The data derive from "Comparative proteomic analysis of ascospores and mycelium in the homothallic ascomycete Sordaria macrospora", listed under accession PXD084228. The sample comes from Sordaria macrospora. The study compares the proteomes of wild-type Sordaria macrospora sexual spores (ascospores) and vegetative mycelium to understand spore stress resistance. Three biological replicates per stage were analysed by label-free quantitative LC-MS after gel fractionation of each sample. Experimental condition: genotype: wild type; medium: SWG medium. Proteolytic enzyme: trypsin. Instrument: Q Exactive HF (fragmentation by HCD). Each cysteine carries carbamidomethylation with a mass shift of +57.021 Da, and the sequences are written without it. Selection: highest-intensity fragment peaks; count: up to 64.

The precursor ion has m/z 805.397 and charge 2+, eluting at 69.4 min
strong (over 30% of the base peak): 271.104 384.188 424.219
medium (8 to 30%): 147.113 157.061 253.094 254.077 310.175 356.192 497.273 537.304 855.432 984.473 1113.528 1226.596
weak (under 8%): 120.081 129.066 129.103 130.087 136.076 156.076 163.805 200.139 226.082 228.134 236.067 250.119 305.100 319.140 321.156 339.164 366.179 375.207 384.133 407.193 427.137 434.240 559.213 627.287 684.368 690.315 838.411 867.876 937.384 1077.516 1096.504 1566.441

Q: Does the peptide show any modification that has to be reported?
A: Yes, list formylation on the N-terminus.

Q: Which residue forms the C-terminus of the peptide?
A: Lysine (K)

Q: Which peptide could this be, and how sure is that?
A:
  [+27.9949]-QNLLEEGNFINYK, probability 90%

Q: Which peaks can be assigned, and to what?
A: 147.11 y1, 310.18 y2, 424.22 y3, 537.30 y4, 684.37 y5, 855.43 y7, 984.47 y8, 1113.53 y9, 1226.60 y10, 157.06 b1, 271.10 b2, 384.19 b3, 497.27 b4, 129.10 y1-H2O, 130.09 y1-NH3, 407.19 y3-NH3, 838.41 y7-NH3, 1096.50 y9-NH3, 253.09 b2-H2O, 254.08 b2-NH3, 366.18 b3-H2O, 129.07 a1, 356.19 a3, 200.14 NL-CO internal, 228.13 NL internal, 319.14 GNF internal, 120.08 immonium F, 136.08 immonium Y

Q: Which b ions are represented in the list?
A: b1, b2, b3 and b4.

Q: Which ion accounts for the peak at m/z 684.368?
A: m/z 684.368 is y5: the last 5 residues (FINYK), charge 1+.